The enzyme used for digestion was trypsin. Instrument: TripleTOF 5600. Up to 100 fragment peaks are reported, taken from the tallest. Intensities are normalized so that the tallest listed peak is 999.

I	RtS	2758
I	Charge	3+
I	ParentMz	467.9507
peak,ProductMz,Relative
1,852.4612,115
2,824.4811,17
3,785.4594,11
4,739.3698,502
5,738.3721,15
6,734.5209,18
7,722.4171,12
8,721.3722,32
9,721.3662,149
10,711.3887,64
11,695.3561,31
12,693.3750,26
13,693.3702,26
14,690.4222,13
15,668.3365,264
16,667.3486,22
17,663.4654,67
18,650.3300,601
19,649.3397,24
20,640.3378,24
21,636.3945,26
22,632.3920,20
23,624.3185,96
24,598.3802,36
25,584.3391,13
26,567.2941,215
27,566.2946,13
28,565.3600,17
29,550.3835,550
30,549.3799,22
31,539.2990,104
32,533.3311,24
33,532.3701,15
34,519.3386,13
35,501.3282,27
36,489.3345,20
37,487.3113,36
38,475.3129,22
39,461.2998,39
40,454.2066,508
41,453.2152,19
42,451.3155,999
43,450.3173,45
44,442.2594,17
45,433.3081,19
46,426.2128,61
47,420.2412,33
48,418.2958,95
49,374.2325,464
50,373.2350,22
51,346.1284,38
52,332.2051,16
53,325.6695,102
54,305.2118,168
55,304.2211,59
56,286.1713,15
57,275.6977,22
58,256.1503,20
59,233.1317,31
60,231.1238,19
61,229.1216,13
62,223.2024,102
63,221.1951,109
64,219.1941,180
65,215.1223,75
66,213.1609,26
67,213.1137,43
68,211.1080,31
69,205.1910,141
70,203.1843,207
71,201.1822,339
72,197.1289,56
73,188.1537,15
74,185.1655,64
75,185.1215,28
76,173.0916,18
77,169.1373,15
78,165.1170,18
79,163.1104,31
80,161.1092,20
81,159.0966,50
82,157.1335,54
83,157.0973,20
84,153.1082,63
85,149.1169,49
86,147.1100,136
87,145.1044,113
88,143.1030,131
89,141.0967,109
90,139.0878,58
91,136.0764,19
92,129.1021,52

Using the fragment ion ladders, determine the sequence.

In neutral form, the 3+ precursor at m/z 467.9507 has a mass of 1400.830 Da.

From the C-terminus, the y series, with water plus one proton (19.018) as its origin:
y1 451.3155: +432.2977 = K(+304.21)
y2 550.3835: +99.0680 = V
y3 663.4654: +113.0819 = L/I
How far from the last y ion to MH+? 738.37 = a stretch that the mass alone does not identify

b series, N-terminal end first, starting from the mass of a proton (1.007):
b1 454.2066: +453.1993 = C(+45.99) with the terminal +304.21
b2 567.2941: +113.0875 = L/I
b3 668.3365: +101.0424 = T
b4 739.3698: +71.0333 = A
b5 852.4612: +113.0914 = L/I
Whole peptide (MH+, less water) minus the last b ion: 531.37 = a gap consistent with K(+304.21) + V

The peptide in the match is (itraq8)-C(mmts)LTAIVK(itraq8), at 1400.834 Da by calculation. The steps do not tell L from I, so the letters chosen there are not shown by the ladders.

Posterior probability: 0.98
Interpreted peaks:
451.3155,y1
650.3300,b3-H2O
550.3835,y2
454.2066,b1
739.3698,b4
668.3365,b3
567.2941,b2
305.2118,whole tag
721.3662,b4-H2O
852.4612,b5
539.2990,a2
663.4654,y3
426.2128,a1
640.3378,a3
275.6977,y2(2+)
433.3081,y1-H2O
173.0916,internal-TA
532.3701,y2-H2O